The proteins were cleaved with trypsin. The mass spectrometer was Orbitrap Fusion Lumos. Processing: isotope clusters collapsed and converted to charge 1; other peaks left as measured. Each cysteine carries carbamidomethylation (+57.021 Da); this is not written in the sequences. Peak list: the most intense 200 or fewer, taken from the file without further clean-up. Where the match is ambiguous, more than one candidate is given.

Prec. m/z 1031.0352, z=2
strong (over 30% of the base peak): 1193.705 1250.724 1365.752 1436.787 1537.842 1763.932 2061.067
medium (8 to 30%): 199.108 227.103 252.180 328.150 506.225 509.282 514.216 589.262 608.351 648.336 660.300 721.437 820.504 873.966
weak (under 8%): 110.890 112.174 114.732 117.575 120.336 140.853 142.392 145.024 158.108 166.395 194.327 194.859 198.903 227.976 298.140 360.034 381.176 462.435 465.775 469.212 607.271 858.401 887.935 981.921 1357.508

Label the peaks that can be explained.
- y2, 252.180
- y4, 509.282
- y5, 608.351
- y6, 721.437
- y7, 820.504
- y10, 1193.705
- y11, 1250.724
- y12, 1365.752
- y13, 1436.787
- y14, 1537.842
- y16, 1763.932
- b2, 227.103
- b3, 298.140
- b5-H2O, 506.225
- b6-H2O, 607.271
- a2, 199.108
- precursor, 2061.067
- internal-PET, 328.150
- internal-PETAD, 514.216

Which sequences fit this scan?
EPAPETADGPYLVIVEQPK[Label:13C(6)15N(2)] [0.99]